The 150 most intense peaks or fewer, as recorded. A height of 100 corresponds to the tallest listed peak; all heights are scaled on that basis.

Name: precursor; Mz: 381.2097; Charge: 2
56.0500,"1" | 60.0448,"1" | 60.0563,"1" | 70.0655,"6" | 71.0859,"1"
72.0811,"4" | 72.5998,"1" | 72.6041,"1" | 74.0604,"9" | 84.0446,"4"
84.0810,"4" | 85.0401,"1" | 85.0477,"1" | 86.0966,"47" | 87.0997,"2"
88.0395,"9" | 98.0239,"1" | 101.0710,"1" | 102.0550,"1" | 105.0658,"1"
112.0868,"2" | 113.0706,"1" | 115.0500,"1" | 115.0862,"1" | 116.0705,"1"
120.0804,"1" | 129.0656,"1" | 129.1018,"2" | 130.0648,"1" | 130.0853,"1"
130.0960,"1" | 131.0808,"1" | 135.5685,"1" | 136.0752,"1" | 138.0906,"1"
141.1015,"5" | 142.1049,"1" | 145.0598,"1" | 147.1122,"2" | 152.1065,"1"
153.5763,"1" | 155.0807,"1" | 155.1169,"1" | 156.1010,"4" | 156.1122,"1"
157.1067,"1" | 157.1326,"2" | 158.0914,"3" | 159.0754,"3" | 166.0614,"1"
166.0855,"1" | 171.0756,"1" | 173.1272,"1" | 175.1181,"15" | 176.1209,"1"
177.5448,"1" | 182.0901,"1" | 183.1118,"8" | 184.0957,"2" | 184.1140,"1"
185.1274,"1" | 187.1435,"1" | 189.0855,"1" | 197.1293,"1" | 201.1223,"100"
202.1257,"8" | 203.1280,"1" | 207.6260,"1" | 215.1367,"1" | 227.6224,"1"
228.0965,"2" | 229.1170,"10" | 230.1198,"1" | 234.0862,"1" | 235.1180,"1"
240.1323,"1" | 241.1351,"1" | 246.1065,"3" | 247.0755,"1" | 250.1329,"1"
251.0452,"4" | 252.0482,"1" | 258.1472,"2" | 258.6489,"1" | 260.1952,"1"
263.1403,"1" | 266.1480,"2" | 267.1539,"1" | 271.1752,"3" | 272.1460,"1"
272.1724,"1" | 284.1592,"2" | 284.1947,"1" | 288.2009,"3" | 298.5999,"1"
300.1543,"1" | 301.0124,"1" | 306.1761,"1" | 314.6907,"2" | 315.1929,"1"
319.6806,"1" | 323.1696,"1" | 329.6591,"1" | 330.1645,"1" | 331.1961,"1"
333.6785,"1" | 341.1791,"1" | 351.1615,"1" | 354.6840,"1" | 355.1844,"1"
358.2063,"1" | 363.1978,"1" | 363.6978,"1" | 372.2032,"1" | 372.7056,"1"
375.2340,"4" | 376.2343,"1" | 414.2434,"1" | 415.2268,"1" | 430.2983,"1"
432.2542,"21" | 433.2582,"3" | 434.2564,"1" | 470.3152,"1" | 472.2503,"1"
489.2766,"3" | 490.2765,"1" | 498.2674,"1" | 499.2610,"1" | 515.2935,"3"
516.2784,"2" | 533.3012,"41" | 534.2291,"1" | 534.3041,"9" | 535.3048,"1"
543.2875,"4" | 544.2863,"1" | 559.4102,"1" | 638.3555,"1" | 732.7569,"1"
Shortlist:
1) DLTGSLR - 99%
Modifications: none
Precursor mass error: -4.0 ppm
Bond coverage: 5 of 6
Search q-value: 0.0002
Source protein: Uncharacterized protein (NITMOv2_1180, A0A0K2G9G2)
Protein positions: 115-121
Neutral mass: 760.405 Da
Order taken from the database: D1-L2
Peak assignments: 175.1181 [y1]; 288.2009 [y2]; 375.2340 [y3]; 432.2542 [y4]; 533.3012 [y5]; 229.1170 [b2]; 330.1645 [b3]; 157.1067 [y1-H2O]; 158.0914 [y1-NH3]; 271.1752 [y2-NH3]; 358.2063 [y3-NH3]; 414.2434 [y4-H2O]; 415.2268 [y4-NH3]; 207.6260 [y4-H2O(2+)]; 515.2935 [y5-H2O]; 516.2784 [y5-NH3]; 258.1472 [y5-H2O(2+)]; 314.6907 [y6-H2O(2+)]; 88.0395 [a1]; 201.1223 [a2]; 372.2032 [p-H2O(2+)]; 131.0808 [internal-TG-CO]; 145.0598 [internal-GS]; 159.0754 [internal-TG]; 187.1435 [internal-LT-CO]; 197.1293 [internal-LT-H2O]; 215.1367 [internal-LT]; 228.0965 [internal-TGS-H2O]; 246.1065 [internal-TGS]; 60.0448 [immonium S]; 74.0604 [immonium T]; 86.0966 [immonium L/I]; 112.0868 [immonium R-NH3]; 87.0997 [immonium L/I M+1]; 176.1209 [y1 M+1]; 202.1257 [a2 M+1]; 203.1280 [a2 M+2]; 230.1198 [b2 M+1]; 258.6489 [y5-H2O(2+) M+1]; 315.1929 [y6-H2O(2+) M+1]; 372.7056 [p-H2O(2+) M+1]; 376.2343 [y3 M+1]; 433.2582 [y4 M+1]; 534.3041 [y5 M+1]; 535.3048 [y5 M+2]

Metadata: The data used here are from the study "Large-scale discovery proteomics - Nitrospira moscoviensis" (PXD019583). Biological source: Nitrospira moscoviensis. Sample details: run type: fraction series; strain: M-1; genome: NZ_CP011801.1; material: cells; medium: NOB mineral salts medium with nitrite; setting: membrane bioreactor, steady state; extract: soluble protein fraction, high pH reversed-phase fractionated; fraction: high pH fraction 2. Peptides were generated by digestion with trypsin. The data come from Q Exactive.